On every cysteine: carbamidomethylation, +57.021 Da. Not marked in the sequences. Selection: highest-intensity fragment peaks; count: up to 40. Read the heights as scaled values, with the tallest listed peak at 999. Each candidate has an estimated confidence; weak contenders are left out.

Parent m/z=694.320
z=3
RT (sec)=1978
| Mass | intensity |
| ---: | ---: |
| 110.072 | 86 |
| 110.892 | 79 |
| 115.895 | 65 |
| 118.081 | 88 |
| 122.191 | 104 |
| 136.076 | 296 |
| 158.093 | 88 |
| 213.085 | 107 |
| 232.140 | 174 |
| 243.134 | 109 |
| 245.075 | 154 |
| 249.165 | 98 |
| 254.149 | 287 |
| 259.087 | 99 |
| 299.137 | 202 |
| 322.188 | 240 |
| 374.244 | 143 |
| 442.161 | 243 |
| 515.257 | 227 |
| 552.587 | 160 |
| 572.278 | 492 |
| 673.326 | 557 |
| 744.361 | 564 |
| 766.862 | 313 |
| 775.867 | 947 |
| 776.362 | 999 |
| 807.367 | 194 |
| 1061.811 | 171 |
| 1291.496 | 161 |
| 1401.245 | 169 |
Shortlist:
  ASLEEPPDGPSAGQATGPGEGR as its M+1 isotope, probability 0.65
  ASLEEPPDGPSAGQ[Deamidated]ATGPGEGR, probability 0.25
Either deamidation, or the instrument picked a heavier isotope.
Fragment ions (first sequence):
232.140 → y2
515.257 → y5
572.278 → y6
673.326 → y7
744.361 → y8
775.867 → y17++
158.093 → y1-NH3
766.862 → y17-H2O++
254.149 → b3-H2O
213.085 → int. PD
243.134 → int. LE
776.362 → y17++ iso1

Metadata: The sample is from Homo sapiens. Cleaved with trypsin. Fragmentation was done with HCD.